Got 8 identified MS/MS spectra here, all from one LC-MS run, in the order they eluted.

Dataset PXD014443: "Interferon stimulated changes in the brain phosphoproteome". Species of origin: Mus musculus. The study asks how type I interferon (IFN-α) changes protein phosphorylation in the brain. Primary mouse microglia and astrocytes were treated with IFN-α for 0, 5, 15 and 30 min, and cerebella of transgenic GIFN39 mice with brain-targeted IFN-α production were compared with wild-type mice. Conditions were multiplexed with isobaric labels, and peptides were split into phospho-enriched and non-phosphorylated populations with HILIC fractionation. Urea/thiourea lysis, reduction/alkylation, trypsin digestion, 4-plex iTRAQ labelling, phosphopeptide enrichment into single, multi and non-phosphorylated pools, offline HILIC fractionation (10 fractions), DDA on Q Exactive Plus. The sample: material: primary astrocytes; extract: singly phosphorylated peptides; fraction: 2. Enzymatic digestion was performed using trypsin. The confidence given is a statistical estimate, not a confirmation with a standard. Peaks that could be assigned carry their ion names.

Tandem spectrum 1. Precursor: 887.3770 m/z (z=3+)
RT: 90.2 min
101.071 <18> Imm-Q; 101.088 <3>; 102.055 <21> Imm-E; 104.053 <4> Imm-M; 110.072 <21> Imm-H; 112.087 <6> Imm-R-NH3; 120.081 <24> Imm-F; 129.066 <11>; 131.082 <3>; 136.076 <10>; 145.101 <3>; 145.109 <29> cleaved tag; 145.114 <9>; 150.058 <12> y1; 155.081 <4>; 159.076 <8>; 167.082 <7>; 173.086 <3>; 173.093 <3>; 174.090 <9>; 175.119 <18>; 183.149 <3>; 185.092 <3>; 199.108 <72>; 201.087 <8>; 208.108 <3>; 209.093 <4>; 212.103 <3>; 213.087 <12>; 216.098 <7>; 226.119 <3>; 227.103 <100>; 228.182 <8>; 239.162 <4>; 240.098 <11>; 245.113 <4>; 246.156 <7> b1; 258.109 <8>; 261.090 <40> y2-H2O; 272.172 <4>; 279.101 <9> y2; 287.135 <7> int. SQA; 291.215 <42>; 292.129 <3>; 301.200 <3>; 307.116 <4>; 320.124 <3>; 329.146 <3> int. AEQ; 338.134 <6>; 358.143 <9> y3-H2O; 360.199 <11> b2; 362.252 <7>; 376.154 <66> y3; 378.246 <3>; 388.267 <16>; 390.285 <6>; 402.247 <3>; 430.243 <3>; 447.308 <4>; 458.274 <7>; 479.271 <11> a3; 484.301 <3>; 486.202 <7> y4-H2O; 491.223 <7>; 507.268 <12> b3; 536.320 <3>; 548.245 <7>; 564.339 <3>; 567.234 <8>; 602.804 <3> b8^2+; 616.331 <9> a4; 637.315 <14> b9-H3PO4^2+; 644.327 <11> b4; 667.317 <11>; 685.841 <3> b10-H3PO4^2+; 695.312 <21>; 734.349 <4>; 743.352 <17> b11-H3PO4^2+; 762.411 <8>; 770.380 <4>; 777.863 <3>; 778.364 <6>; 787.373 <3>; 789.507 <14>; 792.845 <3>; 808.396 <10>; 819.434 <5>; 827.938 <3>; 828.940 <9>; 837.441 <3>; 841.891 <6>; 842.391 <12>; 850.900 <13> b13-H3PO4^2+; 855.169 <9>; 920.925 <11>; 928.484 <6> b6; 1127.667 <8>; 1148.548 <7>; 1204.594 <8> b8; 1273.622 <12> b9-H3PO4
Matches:
1) [iTRAQ4plex]-TNFHQRFES[Phospho]PDSQASAEQPEM: very strong, 99%
Elemental formula: C106[13C]3H163N31[15N]O42PS; Calculated monoisotopic mass: 2659.1132 Da; Matched intensity: 39%; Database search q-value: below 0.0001

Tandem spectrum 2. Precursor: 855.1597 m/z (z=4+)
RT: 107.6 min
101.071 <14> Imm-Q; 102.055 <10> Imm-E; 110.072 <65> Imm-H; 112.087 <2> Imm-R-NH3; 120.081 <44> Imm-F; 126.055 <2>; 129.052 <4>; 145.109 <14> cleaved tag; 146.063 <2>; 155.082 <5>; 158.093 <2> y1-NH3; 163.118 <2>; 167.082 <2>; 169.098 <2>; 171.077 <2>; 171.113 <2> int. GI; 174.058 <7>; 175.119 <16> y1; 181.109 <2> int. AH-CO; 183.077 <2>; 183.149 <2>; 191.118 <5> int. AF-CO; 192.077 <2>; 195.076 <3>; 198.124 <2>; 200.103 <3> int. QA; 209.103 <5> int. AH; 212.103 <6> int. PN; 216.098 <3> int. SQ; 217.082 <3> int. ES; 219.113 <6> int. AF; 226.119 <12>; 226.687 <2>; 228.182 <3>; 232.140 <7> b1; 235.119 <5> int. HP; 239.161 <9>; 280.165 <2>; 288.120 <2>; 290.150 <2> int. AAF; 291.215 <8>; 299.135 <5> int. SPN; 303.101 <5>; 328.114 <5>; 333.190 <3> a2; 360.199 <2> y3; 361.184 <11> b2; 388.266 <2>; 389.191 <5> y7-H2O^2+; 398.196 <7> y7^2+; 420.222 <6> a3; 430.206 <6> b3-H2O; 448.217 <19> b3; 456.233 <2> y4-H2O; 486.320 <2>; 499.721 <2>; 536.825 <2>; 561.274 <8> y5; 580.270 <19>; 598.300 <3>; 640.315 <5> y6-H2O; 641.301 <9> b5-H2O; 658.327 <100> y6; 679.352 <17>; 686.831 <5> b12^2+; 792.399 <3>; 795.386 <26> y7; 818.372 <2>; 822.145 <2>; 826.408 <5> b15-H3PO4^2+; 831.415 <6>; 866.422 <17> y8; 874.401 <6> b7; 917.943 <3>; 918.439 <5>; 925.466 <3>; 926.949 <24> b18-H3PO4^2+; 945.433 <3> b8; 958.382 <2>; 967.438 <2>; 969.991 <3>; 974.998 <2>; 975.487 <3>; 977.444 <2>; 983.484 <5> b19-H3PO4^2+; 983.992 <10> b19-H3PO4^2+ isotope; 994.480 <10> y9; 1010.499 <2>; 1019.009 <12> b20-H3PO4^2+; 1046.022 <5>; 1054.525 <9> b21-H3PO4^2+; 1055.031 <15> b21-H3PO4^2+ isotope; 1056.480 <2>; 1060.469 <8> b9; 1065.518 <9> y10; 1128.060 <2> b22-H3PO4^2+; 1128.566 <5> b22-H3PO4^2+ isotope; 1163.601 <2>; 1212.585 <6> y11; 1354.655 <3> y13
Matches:
1) [iTRAQ4plex]-SESPNSQADVGRPLS[Phospho]GSGIAAFAQAHPSNGQR: strong, 85%
2) [iTRAQ4plex]-SESPNSQADVGRPLSGS[Phospho]GIAAFAQAHPSNGQR: very weak, 15%
Too few site-determining ions to place the modification firmly.
Elemental formula: C136[13C]3H222N46[15N]O52P; Calculated monoisotopic mass: 3416.5981 Da; Matched intensity: 76%; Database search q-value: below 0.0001

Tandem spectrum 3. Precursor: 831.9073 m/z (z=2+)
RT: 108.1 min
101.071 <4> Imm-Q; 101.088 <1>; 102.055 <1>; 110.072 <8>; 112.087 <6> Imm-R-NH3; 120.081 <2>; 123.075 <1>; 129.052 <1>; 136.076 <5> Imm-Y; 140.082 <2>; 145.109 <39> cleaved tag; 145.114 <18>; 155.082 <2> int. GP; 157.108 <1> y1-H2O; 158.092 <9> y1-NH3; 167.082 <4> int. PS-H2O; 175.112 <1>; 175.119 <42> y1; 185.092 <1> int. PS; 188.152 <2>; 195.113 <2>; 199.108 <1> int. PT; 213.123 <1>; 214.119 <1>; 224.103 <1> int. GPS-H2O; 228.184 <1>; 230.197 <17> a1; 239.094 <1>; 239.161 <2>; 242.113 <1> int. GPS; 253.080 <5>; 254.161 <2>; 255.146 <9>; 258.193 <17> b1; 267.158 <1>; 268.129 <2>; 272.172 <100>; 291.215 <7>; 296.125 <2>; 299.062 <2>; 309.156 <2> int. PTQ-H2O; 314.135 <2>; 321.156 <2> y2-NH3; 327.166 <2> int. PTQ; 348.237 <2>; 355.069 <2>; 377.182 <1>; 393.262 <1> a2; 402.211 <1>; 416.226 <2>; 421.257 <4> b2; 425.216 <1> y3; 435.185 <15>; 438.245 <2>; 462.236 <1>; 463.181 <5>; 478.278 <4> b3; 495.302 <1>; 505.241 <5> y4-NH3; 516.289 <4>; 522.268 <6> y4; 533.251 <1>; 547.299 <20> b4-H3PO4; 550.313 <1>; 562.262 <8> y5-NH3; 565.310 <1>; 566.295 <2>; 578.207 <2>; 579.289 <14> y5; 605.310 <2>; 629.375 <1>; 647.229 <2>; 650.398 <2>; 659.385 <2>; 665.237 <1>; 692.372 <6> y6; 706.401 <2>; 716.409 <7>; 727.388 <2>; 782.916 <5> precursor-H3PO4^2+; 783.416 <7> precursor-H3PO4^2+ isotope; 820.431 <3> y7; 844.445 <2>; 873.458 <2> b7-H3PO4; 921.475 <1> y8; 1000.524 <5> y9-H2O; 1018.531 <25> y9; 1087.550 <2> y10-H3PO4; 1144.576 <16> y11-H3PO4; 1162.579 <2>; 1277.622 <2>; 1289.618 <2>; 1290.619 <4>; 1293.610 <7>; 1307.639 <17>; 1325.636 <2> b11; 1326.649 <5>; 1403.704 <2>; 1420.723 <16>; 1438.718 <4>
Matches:
1) [iTRAQ4plex]-LYGS[Phospho]PTQIGPSYR: very strong, 99%
Elemental formula: C69[13C]3H112N18[15N]O24P; Calculated monoisotopic mass: 1661.7936 Da; Matched intensity: 49%; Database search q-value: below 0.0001

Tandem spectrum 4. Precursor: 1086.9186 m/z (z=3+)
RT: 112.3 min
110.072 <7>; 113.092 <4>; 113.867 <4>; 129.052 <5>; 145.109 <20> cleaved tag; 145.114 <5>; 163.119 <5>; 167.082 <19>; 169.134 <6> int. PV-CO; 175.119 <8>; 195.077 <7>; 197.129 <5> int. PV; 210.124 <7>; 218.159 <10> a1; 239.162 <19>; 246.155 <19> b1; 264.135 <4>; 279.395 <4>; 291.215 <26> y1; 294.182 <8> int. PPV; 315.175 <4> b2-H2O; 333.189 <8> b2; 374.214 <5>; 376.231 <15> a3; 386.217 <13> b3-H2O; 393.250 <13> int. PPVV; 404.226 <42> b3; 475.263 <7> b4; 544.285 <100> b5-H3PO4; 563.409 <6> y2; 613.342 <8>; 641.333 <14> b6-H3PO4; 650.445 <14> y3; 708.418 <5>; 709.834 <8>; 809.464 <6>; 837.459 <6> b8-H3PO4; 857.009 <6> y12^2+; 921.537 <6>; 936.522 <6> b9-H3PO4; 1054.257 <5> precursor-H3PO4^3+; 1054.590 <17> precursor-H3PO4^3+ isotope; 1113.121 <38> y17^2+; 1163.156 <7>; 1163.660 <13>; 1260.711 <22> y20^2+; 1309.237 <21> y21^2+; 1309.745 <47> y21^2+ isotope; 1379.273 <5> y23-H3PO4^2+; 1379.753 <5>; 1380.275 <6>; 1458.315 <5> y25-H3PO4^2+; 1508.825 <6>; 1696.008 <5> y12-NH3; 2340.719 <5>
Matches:
1) [iTRAQ4plex]-TSAAS[Phospho]PPVVPSAEQPRPIVEEELSK[iTRAQ4plex]K[iTRAQ4plex]: strong, 90%
Elemental formula: C132[13C]9H237N35[15N]3O47P; Calculated monoisotopic mass: 3257.7274 Da; Matched intensity: 74%; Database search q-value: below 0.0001

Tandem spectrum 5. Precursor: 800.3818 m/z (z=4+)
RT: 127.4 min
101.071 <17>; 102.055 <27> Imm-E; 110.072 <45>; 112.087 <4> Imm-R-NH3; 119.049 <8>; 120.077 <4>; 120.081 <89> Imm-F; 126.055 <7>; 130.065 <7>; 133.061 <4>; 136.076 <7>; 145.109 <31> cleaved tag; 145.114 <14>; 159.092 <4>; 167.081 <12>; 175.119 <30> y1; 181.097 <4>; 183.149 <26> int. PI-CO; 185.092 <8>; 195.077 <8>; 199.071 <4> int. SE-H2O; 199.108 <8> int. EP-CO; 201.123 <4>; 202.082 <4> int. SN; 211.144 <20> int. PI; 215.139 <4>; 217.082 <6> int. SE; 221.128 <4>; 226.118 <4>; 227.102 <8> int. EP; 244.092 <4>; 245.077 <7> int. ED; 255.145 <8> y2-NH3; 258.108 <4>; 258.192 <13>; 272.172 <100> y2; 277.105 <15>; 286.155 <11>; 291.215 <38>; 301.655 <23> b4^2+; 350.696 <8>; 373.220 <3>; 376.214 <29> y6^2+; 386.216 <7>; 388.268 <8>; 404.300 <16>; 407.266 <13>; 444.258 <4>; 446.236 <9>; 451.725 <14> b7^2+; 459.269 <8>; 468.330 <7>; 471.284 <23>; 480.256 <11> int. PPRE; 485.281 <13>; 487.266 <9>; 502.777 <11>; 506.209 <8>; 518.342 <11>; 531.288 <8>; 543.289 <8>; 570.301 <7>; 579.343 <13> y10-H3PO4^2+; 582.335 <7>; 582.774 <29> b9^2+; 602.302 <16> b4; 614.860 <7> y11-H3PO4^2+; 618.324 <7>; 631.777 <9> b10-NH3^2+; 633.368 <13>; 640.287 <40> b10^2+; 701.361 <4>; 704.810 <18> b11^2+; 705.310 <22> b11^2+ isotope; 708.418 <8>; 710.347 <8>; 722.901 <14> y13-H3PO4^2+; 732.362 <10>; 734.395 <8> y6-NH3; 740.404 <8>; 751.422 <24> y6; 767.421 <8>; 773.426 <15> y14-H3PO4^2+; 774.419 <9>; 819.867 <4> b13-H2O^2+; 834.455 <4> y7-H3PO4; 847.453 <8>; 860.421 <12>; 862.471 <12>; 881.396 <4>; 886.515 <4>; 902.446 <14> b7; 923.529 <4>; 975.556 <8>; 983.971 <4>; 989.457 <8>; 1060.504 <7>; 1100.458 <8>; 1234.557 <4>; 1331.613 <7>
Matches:
1) [iTRAQ4plex]-GREDVSNFDDEFTSEAPILT[Phospho]PPREPR: very strong, 99%
Elemental formula: C132[13C]3H209N37[15N]O50P; Calculated monoisotopic mass: 3197.4788 Da; Matched intensity: 53%

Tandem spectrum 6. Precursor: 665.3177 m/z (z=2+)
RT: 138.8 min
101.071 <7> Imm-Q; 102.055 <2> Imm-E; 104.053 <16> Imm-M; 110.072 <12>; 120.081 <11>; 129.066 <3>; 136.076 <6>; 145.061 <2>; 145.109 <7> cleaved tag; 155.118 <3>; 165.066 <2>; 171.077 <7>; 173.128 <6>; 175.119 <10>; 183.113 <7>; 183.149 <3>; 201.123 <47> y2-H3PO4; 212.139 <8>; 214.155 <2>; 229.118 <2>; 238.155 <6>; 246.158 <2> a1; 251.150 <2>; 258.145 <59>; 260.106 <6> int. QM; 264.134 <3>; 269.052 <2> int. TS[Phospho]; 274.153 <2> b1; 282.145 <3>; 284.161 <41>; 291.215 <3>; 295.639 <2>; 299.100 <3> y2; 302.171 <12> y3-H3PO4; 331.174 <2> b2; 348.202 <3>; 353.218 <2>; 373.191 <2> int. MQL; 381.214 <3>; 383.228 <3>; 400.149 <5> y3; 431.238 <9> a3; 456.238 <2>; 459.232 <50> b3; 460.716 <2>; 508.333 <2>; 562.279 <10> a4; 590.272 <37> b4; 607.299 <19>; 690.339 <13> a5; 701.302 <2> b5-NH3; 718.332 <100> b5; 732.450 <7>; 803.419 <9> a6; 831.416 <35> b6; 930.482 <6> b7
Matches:
1) [iTRAQ4plex]-EGQMQLVTS[Phospho]L: very strong, 98%
Elemental formula: C50[13C]3H93N13[15N]O21PS; Calculated monoisotopic mass: 1328.6169 Da; Matched intensity: 61%; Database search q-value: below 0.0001

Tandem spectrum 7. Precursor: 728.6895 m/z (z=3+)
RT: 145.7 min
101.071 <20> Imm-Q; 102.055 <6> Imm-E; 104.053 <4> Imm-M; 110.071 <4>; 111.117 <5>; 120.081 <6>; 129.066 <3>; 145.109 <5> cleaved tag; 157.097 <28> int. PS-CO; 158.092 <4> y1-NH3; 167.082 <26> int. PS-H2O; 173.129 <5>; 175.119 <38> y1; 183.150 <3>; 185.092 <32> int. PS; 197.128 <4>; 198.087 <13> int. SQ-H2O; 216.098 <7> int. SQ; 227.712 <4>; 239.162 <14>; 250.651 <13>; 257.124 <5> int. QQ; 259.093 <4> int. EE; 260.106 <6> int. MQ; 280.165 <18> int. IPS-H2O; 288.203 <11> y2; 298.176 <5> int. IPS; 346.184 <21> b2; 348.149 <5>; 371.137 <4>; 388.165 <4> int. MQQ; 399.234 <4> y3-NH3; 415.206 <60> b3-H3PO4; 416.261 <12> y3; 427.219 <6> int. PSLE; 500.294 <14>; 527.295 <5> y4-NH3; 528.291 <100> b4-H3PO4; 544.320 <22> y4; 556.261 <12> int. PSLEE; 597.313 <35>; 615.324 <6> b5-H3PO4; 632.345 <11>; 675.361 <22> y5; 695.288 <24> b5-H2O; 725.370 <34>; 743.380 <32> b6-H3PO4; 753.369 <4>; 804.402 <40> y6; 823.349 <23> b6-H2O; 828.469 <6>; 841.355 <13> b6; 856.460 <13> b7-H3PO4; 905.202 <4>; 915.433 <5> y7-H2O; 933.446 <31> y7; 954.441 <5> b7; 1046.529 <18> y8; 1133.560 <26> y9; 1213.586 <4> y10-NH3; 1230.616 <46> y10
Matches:
1) [iTRAQ4plex]-SNS[Phospho]ISQIPSLEEMQQLR: very strong, 98%
Elemental formula: C85[13C]3H151N25[15N]O34PS; Calculated monoisotopic mass: 2183.0415 Da; Matched intensity: 82%; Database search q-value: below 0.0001

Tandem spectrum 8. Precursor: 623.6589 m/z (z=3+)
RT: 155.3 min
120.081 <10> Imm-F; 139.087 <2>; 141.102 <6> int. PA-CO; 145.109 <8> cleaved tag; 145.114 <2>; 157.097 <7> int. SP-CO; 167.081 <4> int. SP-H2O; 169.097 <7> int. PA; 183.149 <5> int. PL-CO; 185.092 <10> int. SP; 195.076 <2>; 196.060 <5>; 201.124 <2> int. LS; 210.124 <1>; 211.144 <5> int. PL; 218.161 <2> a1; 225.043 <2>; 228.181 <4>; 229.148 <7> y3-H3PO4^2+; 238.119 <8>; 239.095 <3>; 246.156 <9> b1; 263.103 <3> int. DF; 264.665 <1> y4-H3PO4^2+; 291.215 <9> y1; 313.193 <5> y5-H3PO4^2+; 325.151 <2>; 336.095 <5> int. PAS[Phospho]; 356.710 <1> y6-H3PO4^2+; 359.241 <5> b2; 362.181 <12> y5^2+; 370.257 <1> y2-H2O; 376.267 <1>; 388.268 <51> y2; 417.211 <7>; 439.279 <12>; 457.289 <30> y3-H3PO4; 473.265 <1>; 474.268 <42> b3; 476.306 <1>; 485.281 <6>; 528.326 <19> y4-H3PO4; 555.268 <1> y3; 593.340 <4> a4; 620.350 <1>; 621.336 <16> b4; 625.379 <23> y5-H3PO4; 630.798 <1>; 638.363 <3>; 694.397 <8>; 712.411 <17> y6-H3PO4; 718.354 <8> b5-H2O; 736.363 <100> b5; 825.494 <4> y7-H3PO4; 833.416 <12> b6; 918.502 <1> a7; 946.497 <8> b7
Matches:
1) [iTRAQ4plex]-TLDFDPLLSPAS[Phospho]PK[iTRAQ4plex]: very strong, 99%
Elemental formula: C77[13C]6H134N17[15N]2O27P; Calculated monoisotopic mass: 1867.9576 Da; Matched intensity: 87%; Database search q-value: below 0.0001